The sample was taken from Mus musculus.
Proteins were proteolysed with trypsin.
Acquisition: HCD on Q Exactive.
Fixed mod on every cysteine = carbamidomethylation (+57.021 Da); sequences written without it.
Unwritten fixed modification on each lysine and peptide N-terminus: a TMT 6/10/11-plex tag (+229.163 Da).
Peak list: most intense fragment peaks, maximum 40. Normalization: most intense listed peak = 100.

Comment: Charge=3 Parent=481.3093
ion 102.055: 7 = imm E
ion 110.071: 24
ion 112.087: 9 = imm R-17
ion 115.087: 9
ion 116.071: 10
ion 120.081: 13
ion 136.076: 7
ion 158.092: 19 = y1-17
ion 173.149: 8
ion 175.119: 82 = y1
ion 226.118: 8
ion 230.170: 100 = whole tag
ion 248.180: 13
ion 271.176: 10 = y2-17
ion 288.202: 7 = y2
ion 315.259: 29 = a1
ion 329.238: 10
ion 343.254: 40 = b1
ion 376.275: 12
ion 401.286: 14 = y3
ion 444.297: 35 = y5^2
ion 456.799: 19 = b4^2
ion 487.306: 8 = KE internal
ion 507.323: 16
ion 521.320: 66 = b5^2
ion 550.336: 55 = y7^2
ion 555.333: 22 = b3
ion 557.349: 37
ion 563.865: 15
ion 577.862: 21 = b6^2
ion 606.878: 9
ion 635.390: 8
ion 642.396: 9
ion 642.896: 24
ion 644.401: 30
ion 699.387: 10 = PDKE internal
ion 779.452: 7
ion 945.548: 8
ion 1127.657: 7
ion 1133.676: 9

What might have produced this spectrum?
  LPDKEILR (99%)

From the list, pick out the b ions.
b1, b3, b4, b5 and b6.

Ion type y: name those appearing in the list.
y1, y2, y3, y5 and y7.

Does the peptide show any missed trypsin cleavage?
Yes: after K4 (1 in all).